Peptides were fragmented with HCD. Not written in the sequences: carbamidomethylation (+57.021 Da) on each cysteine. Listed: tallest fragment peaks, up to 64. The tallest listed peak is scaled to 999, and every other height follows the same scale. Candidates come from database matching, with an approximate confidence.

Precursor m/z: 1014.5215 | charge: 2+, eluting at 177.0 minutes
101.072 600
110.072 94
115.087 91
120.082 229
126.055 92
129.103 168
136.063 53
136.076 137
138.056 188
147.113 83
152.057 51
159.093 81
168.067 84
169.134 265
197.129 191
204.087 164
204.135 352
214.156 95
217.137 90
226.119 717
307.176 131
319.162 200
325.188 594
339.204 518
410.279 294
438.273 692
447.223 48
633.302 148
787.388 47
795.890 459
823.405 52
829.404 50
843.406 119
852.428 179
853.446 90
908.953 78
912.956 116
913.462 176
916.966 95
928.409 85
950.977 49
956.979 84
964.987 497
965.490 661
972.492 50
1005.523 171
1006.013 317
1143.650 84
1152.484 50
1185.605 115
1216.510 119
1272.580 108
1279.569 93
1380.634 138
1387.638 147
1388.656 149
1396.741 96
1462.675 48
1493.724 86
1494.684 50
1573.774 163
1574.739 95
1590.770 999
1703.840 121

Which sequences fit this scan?
VPQLPITNFNRDWQDGK - 99%

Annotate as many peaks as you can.
147.113 (y1), 204.135 (y2), 319.162 (y3), 447.223 (y4), 633.302 (y5), 1380.634 (y11), 1493.724 (y12), 1590.770 (y13), 795.890 (y13^2), 852.428 (y14^2), 964.987 (y16^2), 197.129 (b2), 325.188 (b3), 438.273 (b4), 912.956 (b15^2), 129.103 (y1-18), 307.176 (b3-18), 169.134 (a2), 410.279 (a4), 1005.523 (precursor-18^2), 1006.013 (precursor-17^2), 226.119 (internal PQ), 339.204 (internal PQL), 101.072 (imm Q), 120.082 (imm F), 159.093 (imm W), 913.462 (b15^2+i), 965.490 (y16^2+i)

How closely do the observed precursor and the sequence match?
Against the calculated m/z of 1014.5185, the error is +2.9 ppm.

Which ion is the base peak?
That's y13 at m/z 1590.770, in other words the last 13 residues (PITNFNRDWQDGK), charge 1+.